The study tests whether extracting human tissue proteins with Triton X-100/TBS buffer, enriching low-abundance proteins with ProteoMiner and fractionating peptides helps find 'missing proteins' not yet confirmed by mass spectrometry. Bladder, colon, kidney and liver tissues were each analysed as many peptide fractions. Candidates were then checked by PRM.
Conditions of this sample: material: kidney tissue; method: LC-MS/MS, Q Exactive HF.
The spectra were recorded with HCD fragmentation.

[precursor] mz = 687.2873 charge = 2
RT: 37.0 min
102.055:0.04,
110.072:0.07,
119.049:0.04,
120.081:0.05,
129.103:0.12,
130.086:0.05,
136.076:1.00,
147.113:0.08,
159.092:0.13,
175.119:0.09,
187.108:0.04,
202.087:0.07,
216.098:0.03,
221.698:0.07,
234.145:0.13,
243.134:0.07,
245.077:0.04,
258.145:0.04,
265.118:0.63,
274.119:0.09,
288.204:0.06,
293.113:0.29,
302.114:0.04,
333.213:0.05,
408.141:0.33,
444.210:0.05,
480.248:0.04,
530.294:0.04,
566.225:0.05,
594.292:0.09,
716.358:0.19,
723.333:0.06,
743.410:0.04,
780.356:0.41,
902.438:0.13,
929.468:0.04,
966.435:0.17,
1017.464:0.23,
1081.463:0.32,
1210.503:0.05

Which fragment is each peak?
147.11 -> y1 | 234.15 -> y2 | 333.21 -> y3 | 480.25 -> y4 | 594.29 -> y5 | 723.33 -> y6 | 780.36 -> y7 | 966.44 -> y8 | 1081.46 -> y9 | 1210.50 -> y10 | 293.11 -> b2 | 408.14 -> b3 | 129.10 -> y1-H2O | 130.09 -> y1-NH3 | 530.29 -> y5-CH4SO | 716.36 -> y7-CH4SO | 902.44 -> y8-CH4SO | 1017.46 -> y9-CH4SO | 265.12 -> a2 | 187.11 -> int(VS) | 245.08 -> int(ED) | 274.12 -> int(DW-CO) | 302.11 -> int(DW) | 102.06 -> Imm-E | 136.08 -> Imm-Y | 159.09 -> Imm-W

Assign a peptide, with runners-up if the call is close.
YEDWGENM[Oxidation]VSK
Chance of being right: 99%

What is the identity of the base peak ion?
Ion: Imm-Y. m/z: 136.076. Corresponds to the immonium ion of tyrosine.